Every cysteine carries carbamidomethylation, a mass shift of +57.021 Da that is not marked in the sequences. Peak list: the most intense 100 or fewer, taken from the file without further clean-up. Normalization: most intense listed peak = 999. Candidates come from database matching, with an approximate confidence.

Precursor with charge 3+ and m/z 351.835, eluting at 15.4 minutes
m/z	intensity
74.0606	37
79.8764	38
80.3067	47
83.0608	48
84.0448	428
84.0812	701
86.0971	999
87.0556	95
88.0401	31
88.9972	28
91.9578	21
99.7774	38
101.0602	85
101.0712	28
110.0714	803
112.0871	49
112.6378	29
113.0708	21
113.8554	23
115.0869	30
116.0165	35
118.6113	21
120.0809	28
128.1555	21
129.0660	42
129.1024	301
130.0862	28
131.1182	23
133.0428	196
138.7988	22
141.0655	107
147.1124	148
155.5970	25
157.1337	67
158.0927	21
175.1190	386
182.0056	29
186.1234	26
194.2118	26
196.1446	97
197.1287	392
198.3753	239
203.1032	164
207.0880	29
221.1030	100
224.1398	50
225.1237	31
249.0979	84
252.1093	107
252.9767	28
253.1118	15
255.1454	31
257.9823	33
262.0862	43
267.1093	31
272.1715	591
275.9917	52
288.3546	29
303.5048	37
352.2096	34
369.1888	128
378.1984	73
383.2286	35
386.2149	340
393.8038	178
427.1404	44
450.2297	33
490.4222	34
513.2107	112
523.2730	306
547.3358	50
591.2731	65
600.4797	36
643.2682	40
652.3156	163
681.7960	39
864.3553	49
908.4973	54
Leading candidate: QLCEHNPR
Match probability: 99%
Other contenders: nothing close
Calculated mass: 1052.4822 Da | Backbone bonds with an ion: 5 of 7 | Protein match: T-complex protein 1 subunit epsilon (G4VF75) | Precursor neutral mass: 1052.483 Da | Residues whose order the peaks leave open: Q1-C3
Annotated peaks: immonium L/I = 86.0971; immonium H = 110.0714; y2 = 272.1715; immonium E-H2O = 84.0448; y1 = 175.1190; y3 = 386.2149; y4 = 523.2730; immonium C(cam) = 133.0428; y5 = 652.3156; y3-NH3 = 369.1888; b4-H2O = 513.2107; HN internal = 252.1093; immonium N = 87.0556; EH-H2O internal = 249.0979; b2-H2O = 224.1398; immonium R-NH3 = 112.0871; CEH internal = 427.1404; y2-NH3 = 255.1454; b2-NH3 = 225.1237; EH internal = 267.1093; a1 = 101.0712; y1-NH3 = 158.0927; HN internal isotope = 253.1118

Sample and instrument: Sample organism: Schistosoma mansoni. Adult worms perfused from mice at 45 days, fixed in RNAlater, microdissected; sonicated, RapiGest denaturation, reduction/alkylation, trypsin digestion; nano-LC-MS/MS DDA on Q Exactive HF, Orbitrap Fusion (CID/HCD) or Q Exactive (geLC). Recorded for this sample: material: esophageal fragment; time: adult, 45 days after mouse infection. The protease used was trypsin.